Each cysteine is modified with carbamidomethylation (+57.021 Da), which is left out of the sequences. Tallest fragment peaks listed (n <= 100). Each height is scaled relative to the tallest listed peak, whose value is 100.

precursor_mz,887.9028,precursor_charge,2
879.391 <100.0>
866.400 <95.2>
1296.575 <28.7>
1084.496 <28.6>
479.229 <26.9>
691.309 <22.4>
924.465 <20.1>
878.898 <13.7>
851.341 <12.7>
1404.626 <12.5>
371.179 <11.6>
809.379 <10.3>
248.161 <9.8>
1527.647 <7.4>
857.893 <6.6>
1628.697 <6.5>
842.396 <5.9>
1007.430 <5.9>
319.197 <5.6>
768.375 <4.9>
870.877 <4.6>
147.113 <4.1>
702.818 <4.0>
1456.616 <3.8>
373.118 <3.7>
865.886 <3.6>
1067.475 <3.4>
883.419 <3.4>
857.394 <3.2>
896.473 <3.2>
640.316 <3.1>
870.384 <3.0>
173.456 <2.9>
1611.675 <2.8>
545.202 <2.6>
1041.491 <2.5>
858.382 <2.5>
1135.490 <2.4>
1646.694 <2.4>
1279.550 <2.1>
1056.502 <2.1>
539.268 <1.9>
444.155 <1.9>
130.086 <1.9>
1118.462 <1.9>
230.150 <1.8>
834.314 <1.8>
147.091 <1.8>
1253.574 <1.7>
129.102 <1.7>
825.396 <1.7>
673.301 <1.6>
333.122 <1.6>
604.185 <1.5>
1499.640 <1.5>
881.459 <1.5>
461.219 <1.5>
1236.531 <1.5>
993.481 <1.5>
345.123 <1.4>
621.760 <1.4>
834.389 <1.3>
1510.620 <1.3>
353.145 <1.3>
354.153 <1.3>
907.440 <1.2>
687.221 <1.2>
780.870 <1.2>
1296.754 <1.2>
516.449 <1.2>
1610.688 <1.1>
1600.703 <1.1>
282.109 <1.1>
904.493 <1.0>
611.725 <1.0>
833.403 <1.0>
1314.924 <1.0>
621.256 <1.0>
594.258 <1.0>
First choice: (carb)-NGRPATQGVCPDCATK
ID confidence: 85%
Other contenders: nothing close
Molecular formula: C69H115N25O26S2 | Calculated monoisotopic mass: 1773.7887 Da | Precursor error: +1.3 ppm | Matched intensity: 71% | Bond coverage: 14 of 15 | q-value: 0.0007 | Source protein: DUF5679 domain-containing protein (C1G86_1334, A0A142VBG2) | Location: 24-39 | Species: Dehalococcoides mccartyi | Order not fixed by the main ion series: P4-A5
Peak identities: y1-H2O+ 129.10, y1-NH3+ 130.09, y1+ 147.11, y2-H2O+ 230.15, y2+ 248.16, y3+ 319.20, int CAT 333.12, b3-NH3+ 354.15, b3+ 371.18, int CPD 373.12, int PDCA 444.16, y4-H2O+ 461.22, y4+ 479.23, b5+ 539.27, int PDCAT 545.20, y5+ 594.26, b6+ 640.32, y6-H2O+ 673.30, y6+ 691.31, y13++ 702.82, b7+ 768.38, y14++ 780.87, y15++ 809.38, b8+ 825.40, y7-NH3+ 834.31, y7+ 851.34, precursor-H2O++ 878.90, precursor-NH3++ 879.39, a9+ 896.47, b9-NH3+ 907.44, b9+ 924.47, y9+ 1007.43, a10+ 1056.50, b10-NH3+ 1067.48, b10+ 1084.50, y10-NH3+ 1118.46, y10+ 1135.49, y11+ 1236.53, b12-NH3+ 1279.55, b12+ 1296.58, y13+ 1404.63, b13+ 1456.62, a14+ 1499.64, b14-NH3+ 1510.62, b14+ 1527.65, a15+ 1600.70, b15-H2O+ 1610.69, b15-NH3+ 1611.68, b15+ 1628.70

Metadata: Taxon: Dehalococcoides mccartyi CBDB1. Sample details: strain: CBDB1; material: cells; medium: carbonate-buffered synthetic medium with acetate, hydrogen and 1,2,3-trichlorobenzene. Peptides were generated by digestion with trypsin.